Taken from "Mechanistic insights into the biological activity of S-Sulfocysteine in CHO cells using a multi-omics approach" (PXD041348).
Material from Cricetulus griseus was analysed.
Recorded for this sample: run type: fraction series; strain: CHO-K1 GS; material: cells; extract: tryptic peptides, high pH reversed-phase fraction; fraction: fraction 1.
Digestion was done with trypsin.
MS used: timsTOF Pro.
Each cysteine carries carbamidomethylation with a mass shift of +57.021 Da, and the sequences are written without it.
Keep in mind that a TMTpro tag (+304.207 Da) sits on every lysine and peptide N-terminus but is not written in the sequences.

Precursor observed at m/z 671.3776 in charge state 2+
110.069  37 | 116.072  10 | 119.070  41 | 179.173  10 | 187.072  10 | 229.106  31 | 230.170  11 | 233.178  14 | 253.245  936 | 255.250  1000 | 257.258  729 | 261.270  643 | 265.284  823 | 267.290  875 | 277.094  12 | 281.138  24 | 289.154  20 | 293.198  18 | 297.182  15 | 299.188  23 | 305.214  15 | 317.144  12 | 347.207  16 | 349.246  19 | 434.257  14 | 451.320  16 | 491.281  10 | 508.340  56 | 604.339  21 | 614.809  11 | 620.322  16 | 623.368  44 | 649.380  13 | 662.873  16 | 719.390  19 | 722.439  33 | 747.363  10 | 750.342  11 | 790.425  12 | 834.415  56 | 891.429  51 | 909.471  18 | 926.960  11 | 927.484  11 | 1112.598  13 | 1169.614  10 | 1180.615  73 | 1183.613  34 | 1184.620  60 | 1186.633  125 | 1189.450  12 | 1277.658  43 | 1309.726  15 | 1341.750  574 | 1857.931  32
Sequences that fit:
  EGEVDGK | 80%
  something unlisted | 20%
Neutral mass: 1340.741 Da
Fragment ions: y1 at 451.320, y2 at 508.340, y3 at 623.368, y4 at 722.439, b1 at 434.257, b2 at 491.281, b3 at 620.322, b4 at 719.390, b5 at 834.415, b6 at 891.429, parent-NH3++ at 662.873, parent at 1341.750, intact tag at 305.214